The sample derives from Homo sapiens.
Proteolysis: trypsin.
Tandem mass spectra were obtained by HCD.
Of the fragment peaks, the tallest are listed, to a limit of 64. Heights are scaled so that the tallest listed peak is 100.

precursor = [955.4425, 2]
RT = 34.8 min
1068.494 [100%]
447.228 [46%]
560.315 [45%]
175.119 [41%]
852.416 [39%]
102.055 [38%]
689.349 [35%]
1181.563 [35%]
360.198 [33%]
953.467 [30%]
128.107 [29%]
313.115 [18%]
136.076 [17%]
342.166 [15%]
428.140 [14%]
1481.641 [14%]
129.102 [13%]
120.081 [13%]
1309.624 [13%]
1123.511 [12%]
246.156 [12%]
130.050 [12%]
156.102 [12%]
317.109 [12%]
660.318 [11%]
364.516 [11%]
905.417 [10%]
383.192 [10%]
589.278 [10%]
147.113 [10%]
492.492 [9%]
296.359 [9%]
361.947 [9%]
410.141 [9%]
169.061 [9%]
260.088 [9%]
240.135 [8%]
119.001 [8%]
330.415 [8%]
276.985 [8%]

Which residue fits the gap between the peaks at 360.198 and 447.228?
For a gap of 87.030, the match is serine (S), with residue mass 87.032.

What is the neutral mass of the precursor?
A neutral mass of 1908.870 Da follows from (m/z − 1.00728) × 2.

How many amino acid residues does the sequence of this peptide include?
18 amino acid residues.

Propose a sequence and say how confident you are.
(ac)-IEGSGDQIDTYELSGGAR
Conf.: confident, 99%

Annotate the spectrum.
175.119 y1 | 246.156 y2 | 360.198 y4 | 447.228 y5 | 560.315 y6 | 689.349 y7 | 852.416 y8 | 953.467 y9 | 1068.494 y10 | 1181.563 y11 | 1309.624 y12 | 156.102 b1 | 342.166 b3 | 128.107 a1 | 260.088 internal SGD | 317.109 internal GSGD | 102.055 immonium E | 136.076 immonium Y

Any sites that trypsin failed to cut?
None were missed.

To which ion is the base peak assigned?
The peak at m/z 1068.494 is the ion y10, which here means the last 10 residues (DTYELSGGAR), charge 1+.

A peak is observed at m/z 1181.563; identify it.
That's y11 at m/z 1181.563, in other words the last 11 residues (IDTYELSGGAR), charge 1+.

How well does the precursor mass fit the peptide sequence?
Calc. m/z 955.4423, error +0.2 ppm.